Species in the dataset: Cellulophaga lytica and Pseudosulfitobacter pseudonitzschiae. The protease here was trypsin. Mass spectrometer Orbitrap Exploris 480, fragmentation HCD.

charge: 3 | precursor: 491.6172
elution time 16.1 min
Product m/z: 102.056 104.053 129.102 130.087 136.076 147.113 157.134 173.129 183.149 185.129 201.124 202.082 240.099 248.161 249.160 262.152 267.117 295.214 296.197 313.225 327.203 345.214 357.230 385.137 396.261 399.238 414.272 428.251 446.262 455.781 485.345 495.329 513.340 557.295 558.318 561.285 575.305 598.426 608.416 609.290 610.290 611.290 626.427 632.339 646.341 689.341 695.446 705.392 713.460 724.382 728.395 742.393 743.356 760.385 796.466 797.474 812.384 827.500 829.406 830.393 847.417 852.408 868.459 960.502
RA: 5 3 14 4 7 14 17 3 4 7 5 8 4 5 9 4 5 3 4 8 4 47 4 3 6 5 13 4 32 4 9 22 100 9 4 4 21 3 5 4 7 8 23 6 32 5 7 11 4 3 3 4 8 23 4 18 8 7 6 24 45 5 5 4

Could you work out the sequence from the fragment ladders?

The precursor's neutral mass is 1471.830 Da, given m/z 491.6172 and charge 3+.

Starting from water plus a proton (19.018), the y series reads from the C-terminus:
y1 147.113: +128.095 = K
y2 248.161: +101.048 = T
y3 345.214: +97.053 = P
y4 446.262: +101.048 = T
y5 575.305: +129.043 = E
y6 646.341: +71.036 = A
y7 760.385: +114.044 = N
y8 847.417: +87.032 = S
y9 960.502: +113.085 = L/I
End of the y ladder to MH+: 512.34 = an unassigned stretch

b series, read from the N-terminus, beginning at a proton (1.007):
b(n) 313.225: +312.218 = a mass that would fit R + R
b(n) 414.272: +101.047 = T
b(n) 513.340: +99.068 = V
b(n) 626.427: +113.087 = L/I
b(n) 713.460: +87.033 = S
b(n) 827.500: +114.040 = N

Combined: <gap 312.218>TVLSNAETPTK. These steps give only the mass of each gap. Leu and Ile weigh the same, so both are written L.

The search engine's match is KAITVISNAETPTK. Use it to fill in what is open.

312.218 Da is KAI, whose residues add up to 312.216.
The peptide's calculated mass is 1471.825 Da.

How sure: almost certain
Ions assigned:
- b5, 513.34
- y3, 345.21
- y8, 847.42
- y6, 646.34
- y4, 446.26
- y8-NH3, 830.39
- y7, 760.39
- b6, 626.43
- b5-H2O, 495.33
- y5, 575.31
- internal AI-CO, 157.13
- y1-H2O, 129.10
- y1, 147.11
- b4, 414.27
- y5-H2O, 557.30
- a5, 485.35
- b3, 313.23
- internal SN, 202.08
- y7-NH3, 743.36
- b7-H2O, 695.45
- b8, 827.50
- internal AI, 185.13
- b4-H2O, 396.26
- y8-H2O, 829.41
- E immonium, 102.06
- y2, 248.16
- internal TV, 201.12
- b6-H2O, 608.42
- b7, 713.46
- y1-NH3, 130.09
- y3-H2O, 327.20
- b3-NH3, 296.20
- b7(2+), 357.23
- y4-H2O, 428.25
- y9, 960.50
- internal TV-CO, 173.13
- a6, 598.43
- b3-H2O, 295.21